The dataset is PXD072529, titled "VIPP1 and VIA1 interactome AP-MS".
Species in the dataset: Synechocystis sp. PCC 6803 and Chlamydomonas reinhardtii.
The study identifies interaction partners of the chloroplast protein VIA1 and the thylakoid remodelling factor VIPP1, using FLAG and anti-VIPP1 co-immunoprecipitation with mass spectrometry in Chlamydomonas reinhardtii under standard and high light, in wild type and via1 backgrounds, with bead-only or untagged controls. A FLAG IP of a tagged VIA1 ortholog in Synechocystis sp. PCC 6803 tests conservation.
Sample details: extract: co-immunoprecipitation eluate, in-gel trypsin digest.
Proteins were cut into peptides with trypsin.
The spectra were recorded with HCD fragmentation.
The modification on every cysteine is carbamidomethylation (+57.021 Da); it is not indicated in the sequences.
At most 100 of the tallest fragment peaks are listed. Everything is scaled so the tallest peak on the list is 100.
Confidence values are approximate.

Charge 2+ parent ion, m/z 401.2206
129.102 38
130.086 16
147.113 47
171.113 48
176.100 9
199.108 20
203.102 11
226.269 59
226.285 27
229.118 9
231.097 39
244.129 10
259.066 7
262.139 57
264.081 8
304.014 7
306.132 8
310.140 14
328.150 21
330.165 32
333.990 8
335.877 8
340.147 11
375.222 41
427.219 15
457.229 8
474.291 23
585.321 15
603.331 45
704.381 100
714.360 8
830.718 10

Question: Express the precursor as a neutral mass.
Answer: 800.427 Da, found by subtracting 1.00728 from the m/z and multiplying the difference by 2.

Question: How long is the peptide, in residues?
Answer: Its length is 7 residues.

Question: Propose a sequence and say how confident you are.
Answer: PTEVLDK
Est. probability: 99%
Not ruled out: none close

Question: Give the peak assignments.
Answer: 129.102: y1-H2O, 130.086: y1-NH3, 147.113: y1, 171.113: a2, 199.108: b2, 203.102: internal TE-CO, 229.118: internal EV, 231.097: internal TE, 244.129: y2-H2O, 262.139: y2, 310.140: b3-H2O, 328.150: b3, 330.165: internal TEV, 375.222: y3, 427.219: b4, 457.229: internal EVLD, 474.291: y4, 585.321: y5-H2O, 603.331: y5, 704.381: y6

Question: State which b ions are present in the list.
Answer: b2, b3 and b4.

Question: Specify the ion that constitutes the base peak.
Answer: m/z 704.381 is identified as y6, representing the last 6 residues (TEVLDK), charge 1+.